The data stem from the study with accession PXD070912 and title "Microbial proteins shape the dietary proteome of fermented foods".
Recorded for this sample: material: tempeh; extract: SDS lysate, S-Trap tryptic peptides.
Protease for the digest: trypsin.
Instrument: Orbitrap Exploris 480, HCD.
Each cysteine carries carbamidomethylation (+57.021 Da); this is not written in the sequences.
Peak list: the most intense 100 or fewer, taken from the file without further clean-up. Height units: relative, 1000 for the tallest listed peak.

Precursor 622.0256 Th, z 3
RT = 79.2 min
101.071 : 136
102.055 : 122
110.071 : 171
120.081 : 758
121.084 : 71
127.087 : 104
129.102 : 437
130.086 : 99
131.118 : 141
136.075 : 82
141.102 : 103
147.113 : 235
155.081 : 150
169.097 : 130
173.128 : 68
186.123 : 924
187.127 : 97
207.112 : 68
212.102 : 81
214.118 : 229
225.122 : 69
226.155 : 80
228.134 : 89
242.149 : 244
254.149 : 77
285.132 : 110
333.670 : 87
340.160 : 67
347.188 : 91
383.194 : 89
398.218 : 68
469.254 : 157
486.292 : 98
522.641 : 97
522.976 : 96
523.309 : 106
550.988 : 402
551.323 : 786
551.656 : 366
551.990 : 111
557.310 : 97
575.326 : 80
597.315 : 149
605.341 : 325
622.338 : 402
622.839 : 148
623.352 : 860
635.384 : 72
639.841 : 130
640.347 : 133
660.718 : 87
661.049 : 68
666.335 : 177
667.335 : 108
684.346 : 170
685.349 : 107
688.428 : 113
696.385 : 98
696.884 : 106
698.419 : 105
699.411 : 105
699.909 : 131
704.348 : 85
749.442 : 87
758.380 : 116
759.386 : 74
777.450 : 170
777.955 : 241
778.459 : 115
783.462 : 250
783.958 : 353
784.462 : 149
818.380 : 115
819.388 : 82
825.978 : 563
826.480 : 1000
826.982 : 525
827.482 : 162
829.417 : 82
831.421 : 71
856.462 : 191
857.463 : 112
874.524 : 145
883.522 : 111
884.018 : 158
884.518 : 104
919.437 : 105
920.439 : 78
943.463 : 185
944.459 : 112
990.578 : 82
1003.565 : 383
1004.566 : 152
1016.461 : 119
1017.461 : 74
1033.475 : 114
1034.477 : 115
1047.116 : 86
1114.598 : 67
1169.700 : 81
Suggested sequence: NVPGVEVANVERLNLLK, 99%
Mods: none; Chemical formula: C82H142N24O25; Theoretical neutral mass: 1863.0578 Da; Error: -1.5 ppm; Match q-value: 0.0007; Order not shown by the fragments: N1-V2, G4-V5, E6-V7, A8-L16
Matched peaks: 147.113 y1, 1169.700 y10, 699.411 y12^2+, 777.450 y14^2+, 825.978 y15^2+, 550.988 y15^3+, 214.118 b2, 129.102 y1-18, 130.086 y1-17, 186.123 a2, 102.055 imm E, 187.127 a2 iso1, 551.323 y15^3+ iso1, 551.656 y15^3+ iso2, 551.990 y15^3+ iso3, 699.909 y12^2+ iso1, 777.955 y14^2+ iso1, 778.459 y14^2+ iso2, 826.480 y15^2+ iso1, 826.982 y15^2+ iso2, 827.482 y15^2+ iso3
Probably co-isolated: HFLAQSFNTNEDIAEK, charge 3, m/z 621.96; its peaks: 285.132 b2, 398.218 b3, 469.254 b4, 597.315 b5, 684.346 b6, 704.348 y6, 919.437 y8, 1033.475 y9